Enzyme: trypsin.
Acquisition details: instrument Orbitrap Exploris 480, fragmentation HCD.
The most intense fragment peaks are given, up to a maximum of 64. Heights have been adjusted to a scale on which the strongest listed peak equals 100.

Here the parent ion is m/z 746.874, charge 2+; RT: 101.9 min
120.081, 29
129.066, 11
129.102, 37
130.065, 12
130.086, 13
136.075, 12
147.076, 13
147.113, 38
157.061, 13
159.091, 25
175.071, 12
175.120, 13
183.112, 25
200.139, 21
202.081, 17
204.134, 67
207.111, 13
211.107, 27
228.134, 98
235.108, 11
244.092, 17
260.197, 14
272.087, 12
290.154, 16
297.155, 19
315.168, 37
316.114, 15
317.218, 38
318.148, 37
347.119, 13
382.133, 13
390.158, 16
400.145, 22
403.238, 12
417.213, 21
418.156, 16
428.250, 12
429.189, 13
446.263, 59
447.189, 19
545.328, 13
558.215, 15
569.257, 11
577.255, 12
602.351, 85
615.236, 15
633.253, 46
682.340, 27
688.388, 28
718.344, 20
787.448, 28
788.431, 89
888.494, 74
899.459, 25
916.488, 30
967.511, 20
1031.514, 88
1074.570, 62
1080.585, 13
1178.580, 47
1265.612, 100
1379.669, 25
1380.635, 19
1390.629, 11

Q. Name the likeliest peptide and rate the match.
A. INSFDQWGVELGK
Probability: 99%

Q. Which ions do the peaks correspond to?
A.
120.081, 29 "imm. F"
129.066, 11 "unknown"
129.102, 37 "y1-H2O"
130.065, 12 "unknown"
130.086, 13 "y1-NH3"
136.075, 12 "unknown"
147.076, 13 "unknown"
147.113, 38 "y1"
157.061, 13 "unknown"
159.091, 25 "imm. W"
175.071, 12 "unknown"
175.120, 13 "unknown"
183.112, 25 "unknown"
200.139, 21 "a2"
202.081, 17 "int NS"
204.134, 67 "y2"
207.111, 13 "int SF-CO"
211.107, 27 "b2-NH3"
228.134, 98 "b2"
235.108, 11 "int SF"
244.092, 17 "int DQ"
260.197, 14 "unknown"
272.087, 12 "unknown"
290.154, 16 "unknown"
297.155, 19 "b3-H2O"
315.168, 37 "b3"
316.114, 15 "unknown"
317.218, 38 "y3"
318.148, 37 "unknown"
347.119, 13 "unknown"
382.133, 13 "unknown"
390.158, 16 "unknown"
400.145, 22 "unknown"
403.238, 12 "unknown"
417.213, 21 "unknown"
418.156, 16 "unknown"
428.250, 12 "y4-H2O"
429.189, 13 "unknown"
446.263, 59 "y4"
447.189, 19 "unknown"
545.328, 13 "y5"
558.215, 15 "unknown"
569.257, 11 "unknown"
577.255, 12 "b5"
602.351, 85 "y6"
615.236, 15 "unknown"
633.253, 46 "unknown"
682.340, 27 "unknown"
688.388, 28 "unknown"
718.344, 20 "unknown"
787.448, 28 "unknown"
788.431, 89 "y7"
888.494, 74 "unknown"
899.459, 25 "y8-NH3"
916.488, 30 "y8"
967.511, 20 "unknown"
1031.514, 88 "y9"
1074.570, 62 "unknown"
1080.585, 13 "unknown"
1178.580, 47 "y10"
1265.612, 100 "y11"
1379.669, 25 "y12"
1380.635, 19 "unknown"
1390.629, 11 "unknown"
Likely co-fragmented peptide: SSDGAWTVNQWLK, charge 2, m/z 746.37; its peaks: b2 175.071, y2 260.197, b4 347.119, b5 418.156, y6 787.448, y7 888.494, y8 1074.570